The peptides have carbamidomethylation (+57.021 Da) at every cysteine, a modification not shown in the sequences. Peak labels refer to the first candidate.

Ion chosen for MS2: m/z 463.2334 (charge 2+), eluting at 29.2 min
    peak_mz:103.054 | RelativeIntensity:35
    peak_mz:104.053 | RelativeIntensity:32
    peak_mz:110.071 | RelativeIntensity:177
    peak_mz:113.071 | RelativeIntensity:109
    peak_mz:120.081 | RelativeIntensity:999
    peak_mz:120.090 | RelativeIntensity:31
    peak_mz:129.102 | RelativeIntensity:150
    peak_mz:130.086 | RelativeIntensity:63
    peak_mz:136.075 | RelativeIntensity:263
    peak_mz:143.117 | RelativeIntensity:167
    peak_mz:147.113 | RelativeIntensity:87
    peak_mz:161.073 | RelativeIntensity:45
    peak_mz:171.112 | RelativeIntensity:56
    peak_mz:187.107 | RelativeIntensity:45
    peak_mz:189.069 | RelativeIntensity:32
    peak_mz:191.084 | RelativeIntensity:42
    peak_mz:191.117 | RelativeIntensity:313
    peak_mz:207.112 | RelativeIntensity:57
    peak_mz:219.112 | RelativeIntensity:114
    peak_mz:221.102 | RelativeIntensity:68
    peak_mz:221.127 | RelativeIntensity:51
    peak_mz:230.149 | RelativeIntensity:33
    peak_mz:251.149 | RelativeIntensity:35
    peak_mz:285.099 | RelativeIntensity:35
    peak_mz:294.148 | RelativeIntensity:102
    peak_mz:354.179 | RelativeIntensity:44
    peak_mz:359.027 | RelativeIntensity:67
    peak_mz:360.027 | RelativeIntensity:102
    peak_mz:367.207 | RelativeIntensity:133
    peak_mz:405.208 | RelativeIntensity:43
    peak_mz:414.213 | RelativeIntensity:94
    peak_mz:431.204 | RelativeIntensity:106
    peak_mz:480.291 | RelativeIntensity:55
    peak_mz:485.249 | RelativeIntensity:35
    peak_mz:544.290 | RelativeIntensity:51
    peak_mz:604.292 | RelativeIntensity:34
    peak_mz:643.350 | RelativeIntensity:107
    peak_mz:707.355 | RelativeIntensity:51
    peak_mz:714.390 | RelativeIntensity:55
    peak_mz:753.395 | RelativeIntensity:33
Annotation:
imm(F) 120.081
a2 191.117
imm(Y) 136.075
imm(H) 110.071
y1-H2O 129.102
y3-CH4SO 367.207
b2 219.112
y5-CH4SO 643.350
y3 431.204
y2 294.148
int. YLH 414.213
y1 147.113
y1-NH3 130.086
y6-CH4SO 714.390
y4-CH4SO 480.291
y4 544.290
y5 707.355
y5 2+ 354.179
int. AYLH 485.249
int. LH 251.149
int. HM(+15.99) 285.099
y2-CH4SO 230.149
imm(M) 104.053
Shortlist:
1. FAYLHM(+15.99)K	almost certain
PTMs: oxidation on M6
Molecular formula: C44H64N10O10S
Mass error: -0.6 ppm
Explained intensity: 75%
Backbone bonds with an ion: 5 of 6
Source protein: Ribosomal 60S subunit protein L31A (DASC09_009320, A0AAV5QG42)

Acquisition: Digestion of the proteins employed trypsin. Mass spectrometer Q Exactive, fragmentation HCD.